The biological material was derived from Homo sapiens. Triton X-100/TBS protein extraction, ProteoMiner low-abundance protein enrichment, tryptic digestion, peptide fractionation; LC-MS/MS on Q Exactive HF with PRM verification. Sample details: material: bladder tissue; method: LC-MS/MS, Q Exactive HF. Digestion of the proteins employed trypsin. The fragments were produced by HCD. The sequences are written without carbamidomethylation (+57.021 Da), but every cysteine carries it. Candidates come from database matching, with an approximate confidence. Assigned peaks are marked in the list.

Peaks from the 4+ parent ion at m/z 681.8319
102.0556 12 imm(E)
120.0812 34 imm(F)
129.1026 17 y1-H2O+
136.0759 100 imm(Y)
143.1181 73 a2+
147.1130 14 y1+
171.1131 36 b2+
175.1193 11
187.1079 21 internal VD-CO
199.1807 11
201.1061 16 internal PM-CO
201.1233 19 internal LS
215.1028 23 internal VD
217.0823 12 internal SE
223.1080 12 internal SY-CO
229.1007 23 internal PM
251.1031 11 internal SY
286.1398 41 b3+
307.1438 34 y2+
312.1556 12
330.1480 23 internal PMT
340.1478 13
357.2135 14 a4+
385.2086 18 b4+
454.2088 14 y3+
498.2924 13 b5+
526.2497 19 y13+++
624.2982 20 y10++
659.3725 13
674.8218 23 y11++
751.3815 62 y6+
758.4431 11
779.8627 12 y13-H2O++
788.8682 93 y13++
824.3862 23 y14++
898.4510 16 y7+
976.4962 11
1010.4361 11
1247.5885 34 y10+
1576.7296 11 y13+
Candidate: AVDVLSELSYAPMTPDHFPSLFCK
Estimated confidence: very strong, 99%
Calculated monoisotopic mass: 2723.2975 Da
Precursor mass error: +0.4 ppm
Backbone bonds with an ion: 13 of 23
Source protein: Pyruvate dehydrogenase phosphatase regulatory subunit, mitochondrial (PDPR, Q8NCN5)
Position in protein: 631-654
Taxon: Homo sapiens
Measured neutral mass: 2723.298 Da